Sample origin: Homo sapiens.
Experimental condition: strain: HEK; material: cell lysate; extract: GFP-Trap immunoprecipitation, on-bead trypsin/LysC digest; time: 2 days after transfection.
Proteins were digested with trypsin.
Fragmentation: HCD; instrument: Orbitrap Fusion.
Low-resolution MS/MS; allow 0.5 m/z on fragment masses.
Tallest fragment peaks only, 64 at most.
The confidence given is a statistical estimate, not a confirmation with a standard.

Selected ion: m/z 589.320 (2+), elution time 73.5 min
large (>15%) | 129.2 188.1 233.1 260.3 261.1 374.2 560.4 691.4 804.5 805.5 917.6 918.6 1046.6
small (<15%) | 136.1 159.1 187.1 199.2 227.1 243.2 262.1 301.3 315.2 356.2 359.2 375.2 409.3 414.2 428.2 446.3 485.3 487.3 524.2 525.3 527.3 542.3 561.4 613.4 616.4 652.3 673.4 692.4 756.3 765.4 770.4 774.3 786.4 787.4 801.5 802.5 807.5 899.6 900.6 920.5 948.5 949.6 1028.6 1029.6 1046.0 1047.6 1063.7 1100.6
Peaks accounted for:
260.3: y2+ +KI
359.2: y3+ +V
446.3: y4+ +S
560.4: y5+ +N
691.4: y6+ +M
804.5: y7+ +L
917.6: y8+ +L
261.1: b2+ +ME
374.2: b3+ +L
487.3: b4+ +L
542.3: y5-H2O+
673.4: y6-H2O+
786.4: y7-H2O+
899.6: y8-H2O+
356.2: b3-H2O+
801.5: b7-H2O+
802.5: b7-NH3+
233.1: a2+
243.2: y2-NH3+ or b2-H2O+
1046.6: y9+ or b9+
375.2: b3+ 13C
561.4: y5+ 13C
692.4: y6+ 13C
805.5: y7+ 13C
Call: MELLMNSVKI (prob. 99%)
Elemental formula: C51H92N12O15S2; Explained intensity: 63%; Bond coverage: 7 of 9; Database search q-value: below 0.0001; Protein match: tRNA-uridine aminocarboxypropyltransferase 2 (DTWD2, Q8NBA8); Species: Homo sapiens; Neutral mass: 1176.625 Da